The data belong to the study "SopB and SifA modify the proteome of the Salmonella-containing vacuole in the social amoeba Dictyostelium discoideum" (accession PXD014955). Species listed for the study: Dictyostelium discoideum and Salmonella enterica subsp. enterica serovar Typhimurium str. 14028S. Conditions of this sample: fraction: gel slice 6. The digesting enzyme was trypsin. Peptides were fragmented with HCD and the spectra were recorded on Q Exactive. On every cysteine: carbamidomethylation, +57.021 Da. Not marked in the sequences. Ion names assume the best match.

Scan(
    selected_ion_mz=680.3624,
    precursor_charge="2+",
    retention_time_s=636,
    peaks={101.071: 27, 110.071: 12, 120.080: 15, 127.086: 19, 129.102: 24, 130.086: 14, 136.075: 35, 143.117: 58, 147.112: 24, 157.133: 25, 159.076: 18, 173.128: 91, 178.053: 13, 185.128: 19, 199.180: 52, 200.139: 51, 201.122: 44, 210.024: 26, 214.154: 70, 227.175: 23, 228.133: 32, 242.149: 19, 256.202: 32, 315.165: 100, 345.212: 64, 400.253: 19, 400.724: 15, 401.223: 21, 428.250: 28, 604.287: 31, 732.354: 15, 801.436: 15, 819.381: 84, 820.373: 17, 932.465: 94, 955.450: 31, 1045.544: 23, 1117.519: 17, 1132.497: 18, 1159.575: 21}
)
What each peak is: 147.112 = y_1 +K | 345.212 = y_3 +PT | 604.287 = y_6 +SGD | 732.354 = y_7 +Q | 819.381 = y_8 +S | 932.465 = y_9 +I | 1045.544 = y_10 +I | 201.122 = b_2 +SI | 315.165 = b_3 +N | 428.250 = b_4 +I | 129.102 = y_1-H2O | 130.086 = y_1-NH3 | 173.128 = a_2 | 400.253 = a_4 | 199.180 = internal II-CO | 200.139 = internal IN-CO | 227.175 = internal II | 228.133 = internal IN | 101.071 = Imm-Q
Peptide candidates:
#1 SINIISQSGDPTK | 0.99
Precursor mass error: +4.5 ppm; Share of listed intensity explained: 62%; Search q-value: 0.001; Protein match: Transmembrane protein (dmpA, Q86I19); Location: 274-286; Precursor neutral mass: 1358.710 Da